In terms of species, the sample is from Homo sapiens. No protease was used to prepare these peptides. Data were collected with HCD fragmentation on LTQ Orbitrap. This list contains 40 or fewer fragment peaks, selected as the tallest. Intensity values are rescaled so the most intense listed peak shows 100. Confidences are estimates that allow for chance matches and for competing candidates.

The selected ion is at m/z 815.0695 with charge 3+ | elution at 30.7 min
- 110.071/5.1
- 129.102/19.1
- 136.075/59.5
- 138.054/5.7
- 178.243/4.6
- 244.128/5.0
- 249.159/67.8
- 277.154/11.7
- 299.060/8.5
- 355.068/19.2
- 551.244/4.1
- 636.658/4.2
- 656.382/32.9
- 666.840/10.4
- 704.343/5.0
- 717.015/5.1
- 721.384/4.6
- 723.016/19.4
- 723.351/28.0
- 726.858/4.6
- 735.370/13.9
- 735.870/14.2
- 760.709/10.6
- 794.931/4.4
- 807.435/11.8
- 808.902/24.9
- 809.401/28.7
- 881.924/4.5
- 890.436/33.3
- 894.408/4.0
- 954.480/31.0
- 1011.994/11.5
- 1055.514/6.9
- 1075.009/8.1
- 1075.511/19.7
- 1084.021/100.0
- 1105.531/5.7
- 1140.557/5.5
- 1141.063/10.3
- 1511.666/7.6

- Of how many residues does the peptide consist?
  Residues: 22.

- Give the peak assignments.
  110.071 immonium H; 136.075 immonium Y; 244.128 internal DK; 249.159 a2; 277.154 b2; 656.382 y7; 666.840 y13++; 723.016 y20+++; 723.351 y20+++ iso1; 726.858 y14-NH3++; 735.370 y14++; 735.870 y14++ iso1; 760.709 y21+++; 808.902 y15++; 809.401 y15++ iso1; 881.924 y16-NH3++; 890.436 y16++; 894.408 b15++; 954.480 y17++; 1011.994 y18++; 1055.514 y19++; 1075.009 y20-H2O++; 1075.511 y20-NH3++; 1084.021 y20++; 1105.531 y11; 1140.557 y21++; 1141.063 y21++ iso1

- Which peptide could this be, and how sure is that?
  YIGSDKYFHARGNYDAAKRGPG (99%)